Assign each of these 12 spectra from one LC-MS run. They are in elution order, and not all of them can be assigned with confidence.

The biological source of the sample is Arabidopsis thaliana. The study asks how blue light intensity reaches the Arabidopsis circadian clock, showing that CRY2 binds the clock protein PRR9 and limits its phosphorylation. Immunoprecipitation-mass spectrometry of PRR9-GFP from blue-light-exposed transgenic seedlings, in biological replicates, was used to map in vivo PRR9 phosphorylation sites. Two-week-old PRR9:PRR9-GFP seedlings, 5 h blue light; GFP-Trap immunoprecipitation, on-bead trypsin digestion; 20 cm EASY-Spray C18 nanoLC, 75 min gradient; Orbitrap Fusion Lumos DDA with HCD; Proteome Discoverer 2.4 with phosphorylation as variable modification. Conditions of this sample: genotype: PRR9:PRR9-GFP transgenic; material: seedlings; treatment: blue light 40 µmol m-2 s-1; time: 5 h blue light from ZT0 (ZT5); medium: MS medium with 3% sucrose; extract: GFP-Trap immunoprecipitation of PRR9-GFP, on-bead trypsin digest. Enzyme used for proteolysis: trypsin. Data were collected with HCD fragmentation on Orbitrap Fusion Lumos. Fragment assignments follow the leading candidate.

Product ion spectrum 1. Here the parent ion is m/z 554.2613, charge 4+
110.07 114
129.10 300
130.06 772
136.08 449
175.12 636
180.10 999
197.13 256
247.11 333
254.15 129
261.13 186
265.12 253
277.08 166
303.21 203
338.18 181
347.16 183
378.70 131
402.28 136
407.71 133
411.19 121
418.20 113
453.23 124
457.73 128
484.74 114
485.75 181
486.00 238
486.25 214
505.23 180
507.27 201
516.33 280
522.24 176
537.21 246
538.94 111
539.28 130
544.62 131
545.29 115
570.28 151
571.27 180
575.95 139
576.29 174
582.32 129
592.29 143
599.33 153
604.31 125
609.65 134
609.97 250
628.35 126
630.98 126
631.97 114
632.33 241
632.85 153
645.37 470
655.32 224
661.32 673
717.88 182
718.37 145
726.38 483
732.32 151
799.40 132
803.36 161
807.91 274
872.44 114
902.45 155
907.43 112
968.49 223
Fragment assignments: none made
Sequences that fit: unassigned

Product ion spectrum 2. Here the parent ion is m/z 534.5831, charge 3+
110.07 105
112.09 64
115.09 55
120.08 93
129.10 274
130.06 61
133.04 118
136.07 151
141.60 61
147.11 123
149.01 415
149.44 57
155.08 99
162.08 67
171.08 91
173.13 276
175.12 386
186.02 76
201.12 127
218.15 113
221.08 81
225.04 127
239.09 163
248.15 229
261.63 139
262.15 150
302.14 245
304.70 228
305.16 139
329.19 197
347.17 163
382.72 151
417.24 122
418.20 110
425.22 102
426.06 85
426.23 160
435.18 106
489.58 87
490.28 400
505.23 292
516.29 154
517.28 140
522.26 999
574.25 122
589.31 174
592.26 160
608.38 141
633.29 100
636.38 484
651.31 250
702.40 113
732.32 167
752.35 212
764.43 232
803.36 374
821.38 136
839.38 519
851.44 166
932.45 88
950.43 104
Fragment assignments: none made
Sequences that fit: unidentified

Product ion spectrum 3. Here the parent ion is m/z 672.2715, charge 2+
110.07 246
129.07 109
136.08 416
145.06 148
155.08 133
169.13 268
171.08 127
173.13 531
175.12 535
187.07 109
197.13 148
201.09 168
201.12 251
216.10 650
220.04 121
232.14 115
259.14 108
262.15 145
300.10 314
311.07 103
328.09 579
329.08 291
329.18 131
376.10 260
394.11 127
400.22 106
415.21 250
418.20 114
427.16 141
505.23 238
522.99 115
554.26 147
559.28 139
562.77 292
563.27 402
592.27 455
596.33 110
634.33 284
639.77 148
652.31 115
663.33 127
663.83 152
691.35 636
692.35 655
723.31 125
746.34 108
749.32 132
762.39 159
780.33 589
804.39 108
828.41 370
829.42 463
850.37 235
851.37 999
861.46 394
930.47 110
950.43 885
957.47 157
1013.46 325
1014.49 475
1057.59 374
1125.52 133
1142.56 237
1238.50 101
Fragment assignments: none made
Sequences that fit: unknown

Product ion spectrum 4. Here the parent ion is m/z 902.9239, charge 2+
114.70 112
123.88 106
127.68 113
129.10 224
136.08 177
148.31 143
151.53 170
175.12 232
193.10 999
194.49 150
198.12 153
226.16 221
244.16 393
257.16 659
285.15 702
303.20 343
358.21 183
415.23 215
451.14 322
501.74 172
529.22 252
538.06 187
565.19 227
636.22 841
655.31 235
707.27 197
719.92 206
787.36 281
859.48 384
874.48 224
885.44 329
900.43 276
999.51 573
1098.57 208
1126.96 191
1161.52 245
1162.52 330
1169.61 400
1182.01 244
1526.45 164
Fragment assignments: none made
Sequences that fit: no peptide assigned

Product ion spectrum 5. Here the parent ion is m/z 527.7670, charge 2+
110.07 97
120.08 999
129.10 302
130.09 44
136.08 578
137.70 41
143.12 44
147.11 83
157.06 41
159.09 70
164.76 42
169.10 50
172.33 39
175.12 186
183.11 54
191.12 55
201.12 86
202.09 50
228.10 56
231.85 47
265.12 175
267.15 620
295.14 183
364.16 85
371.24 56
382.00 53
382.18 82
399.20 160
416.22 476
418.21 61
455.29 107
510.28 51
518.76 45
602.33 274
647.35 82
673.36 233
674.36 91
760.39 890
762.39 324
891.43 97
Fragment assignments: 175.12 y1, 416.22 y4, 602.33 y6, 673.36 y7, 760.39 y8, 295.14 b2, 382.18 b3, 399.20 y4-NH3, 364.16 b3-H2O, 267.15 a2, 518.76 parent-H2O^2+, 120.08 Imm-F
Sequences that fit: {"FFSASVPGSR": 0.80}

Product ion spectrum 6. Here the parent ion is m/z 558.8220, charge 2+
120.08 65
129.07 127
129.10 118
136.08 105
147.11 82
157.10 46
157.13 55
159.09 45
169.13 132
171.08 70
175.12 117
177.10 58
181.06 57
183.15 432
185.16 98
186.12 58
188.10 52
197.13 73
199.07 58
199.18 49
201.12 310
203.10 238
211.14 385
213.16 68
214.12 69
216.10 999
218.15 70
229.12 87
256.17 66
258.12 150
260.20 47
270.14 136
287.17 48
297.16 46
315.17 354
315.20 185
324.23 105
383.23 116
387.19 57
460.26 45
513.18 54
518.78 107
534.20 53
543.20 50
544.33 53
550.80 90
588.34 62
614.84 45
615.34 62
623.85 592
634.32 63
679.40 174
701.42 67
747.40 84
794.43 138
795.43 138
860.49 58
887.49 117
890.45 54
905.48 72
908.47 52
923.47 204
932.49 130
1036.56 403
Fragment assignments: none made
Sequences that fit: no reliable match
Part of the spectrum fits: TNVIPIIEDARHPAK, charge 3, m/z 558.65; its peaks: 147.11 y1, 216.10 b2, 218.15 y2, 315.17 b3, 315.20 y3, 679.40 y6, 794.43 y7, 923.47 y8, 1036.56 y9

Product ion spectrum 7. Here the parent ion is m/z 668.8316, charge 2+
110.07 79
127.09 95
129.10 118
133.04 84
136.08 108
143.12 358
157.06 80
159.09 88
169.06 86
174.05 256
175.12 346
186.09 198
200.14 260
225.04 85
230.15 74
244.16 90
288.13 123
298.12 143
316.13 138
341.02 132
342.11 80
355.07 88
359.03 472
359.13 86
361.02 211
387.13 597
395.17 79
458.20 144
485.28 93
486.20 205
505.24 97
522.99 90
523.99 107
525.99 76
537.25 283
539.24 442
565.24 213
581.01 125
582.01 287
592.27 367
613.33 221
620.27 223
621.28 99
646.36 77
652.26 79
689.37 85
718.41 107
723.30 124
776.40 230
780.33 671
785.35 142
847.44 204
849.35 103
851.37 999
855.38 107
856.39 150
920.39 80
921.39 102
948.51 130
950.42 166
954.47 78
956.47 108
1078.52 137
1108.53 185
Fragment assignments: none made
Sequences that fit: no confident match

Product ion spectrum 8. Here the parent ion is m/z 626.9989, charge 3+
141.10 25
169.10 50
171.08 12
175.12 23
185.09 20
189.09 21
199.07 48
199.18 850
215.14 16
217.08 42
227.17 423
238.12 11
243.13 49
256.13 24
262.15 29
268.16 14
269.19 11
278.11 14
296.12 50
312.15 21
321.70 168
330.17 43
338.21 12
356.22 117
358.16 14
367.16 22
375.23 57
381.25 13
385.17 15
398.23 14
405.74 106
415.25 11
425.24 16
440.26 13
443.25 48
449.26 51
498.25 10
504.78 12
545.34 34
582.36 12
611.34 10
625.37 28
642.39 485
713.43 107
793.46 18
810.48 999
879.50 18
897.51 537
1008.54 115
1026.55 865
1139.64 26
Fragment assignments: none made
Sequences that fit: none found
Part of the spectrum fits: LIESPAPGIISR, charge 2, m/z 626.87; its peaks: 175.12 y1, 227.17 b2, 262.15 y2, 356.22 b3, 375.23 y3, 443.25 b4, 545.34 y5, 611.34 b6, 642.39 y6, 713.43 y7, 810.48 y8, 897.51 y9, 1026.55 y10, 1139.64 y11

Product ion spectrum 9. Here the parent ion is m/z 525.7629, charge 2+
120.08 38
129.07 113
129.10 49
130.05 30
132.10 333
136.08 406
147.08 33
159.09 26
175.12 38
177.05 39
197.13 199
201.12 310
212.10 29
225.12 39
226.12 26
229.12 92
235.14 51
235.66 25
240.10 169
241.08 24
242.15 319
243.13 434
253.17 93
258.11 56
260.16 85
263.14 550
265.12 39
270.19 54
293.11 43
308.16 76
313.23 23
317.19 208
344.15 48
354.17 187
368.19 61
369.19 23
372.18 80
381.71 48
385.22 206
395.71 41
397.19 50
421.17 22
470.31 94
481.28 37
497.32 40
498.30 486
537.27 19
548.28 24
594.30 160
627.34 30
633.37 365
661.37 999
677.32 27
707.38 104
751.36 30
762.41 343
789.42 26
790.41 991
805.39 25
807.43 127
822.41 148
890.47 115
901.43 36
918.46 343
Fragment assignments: 175.12 y1, 537.27 y4, 594.30 y5, 707.38 y6, 822.41 y7, 229.12 b2, 344.15 b3, 805.39 y7-NH3, 918.46 y8-NH3, 201.12 a2, 120.08 Imm-F
Sequences that fit: {"DLDLGQSFR": 0.70}

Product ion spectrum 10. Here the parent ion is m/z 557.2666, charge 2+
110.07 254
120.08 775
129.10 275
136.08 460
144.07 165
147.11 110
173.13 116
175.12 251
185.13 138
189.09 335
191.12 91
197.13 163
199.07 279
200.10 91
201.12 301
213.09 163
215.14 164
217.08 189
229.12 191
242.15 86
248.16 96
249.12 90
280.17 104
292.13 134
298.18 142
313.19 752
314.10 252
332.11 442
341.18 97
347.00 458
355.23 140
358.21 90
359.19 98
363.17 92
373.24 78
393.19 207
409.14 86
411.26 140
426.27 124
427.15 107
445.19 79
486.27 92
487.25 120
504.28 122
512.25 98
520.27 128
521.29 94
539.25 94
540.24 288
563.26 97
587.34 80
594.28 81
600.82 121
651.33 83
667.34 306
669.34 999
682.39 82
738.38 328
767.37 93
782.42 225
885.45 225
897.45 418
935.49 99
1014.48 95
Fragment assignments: none made
Sequences that fit: no reliable match

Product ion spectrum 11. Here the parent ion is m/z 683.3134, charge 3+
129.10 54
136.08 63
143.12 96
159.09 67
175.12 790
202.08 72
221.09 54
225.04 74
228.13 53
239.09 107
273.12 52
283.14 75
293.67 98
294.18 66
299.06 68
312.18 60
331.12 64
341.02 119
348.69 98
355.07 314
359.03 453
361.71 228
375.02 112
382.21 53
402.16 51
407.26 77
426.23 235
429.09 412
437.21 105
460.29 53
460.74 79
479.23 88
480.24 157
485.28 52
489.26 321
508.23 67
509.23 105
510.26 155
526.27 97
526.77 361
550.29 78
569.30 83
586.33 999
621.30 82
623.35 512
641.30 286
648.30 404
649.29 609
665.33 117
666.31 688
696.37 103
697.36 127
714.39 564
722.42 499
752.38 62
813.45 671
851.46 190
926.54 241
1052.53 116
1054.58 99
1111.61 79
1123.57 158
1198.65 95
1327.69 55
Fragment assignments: 175.12 y1, 460.29 y4, 623.35 y5, 312.18 y5^2+, 283.14 b4^2+, 136.08 Imm-Y
Sequences that fit: {"C[Carbamidomethyl]YKLDGVDDTEEYLATR": 0.65}

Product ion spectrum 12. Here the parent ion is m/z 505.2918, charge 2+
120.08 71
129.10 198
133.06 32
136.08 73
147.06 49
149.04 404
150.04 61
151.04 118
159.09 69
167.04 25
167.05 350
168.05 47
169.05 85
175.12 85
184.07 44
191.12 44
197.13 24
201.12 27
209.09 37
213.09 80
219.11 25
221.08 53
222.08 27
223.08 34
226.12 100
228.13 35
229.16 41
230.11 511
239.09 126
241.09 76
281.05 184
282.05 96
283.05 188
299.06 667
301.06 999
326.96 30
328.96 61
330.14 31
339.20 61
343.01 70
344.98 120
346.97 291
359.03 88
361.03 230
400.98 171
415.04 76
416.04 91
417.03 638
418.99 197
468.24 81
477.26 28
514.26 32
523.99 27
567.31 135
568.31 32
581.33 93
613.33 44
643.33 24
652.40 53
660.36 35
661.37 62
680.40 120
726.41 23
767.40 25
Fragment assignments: none made
Sequences that fit: unassigned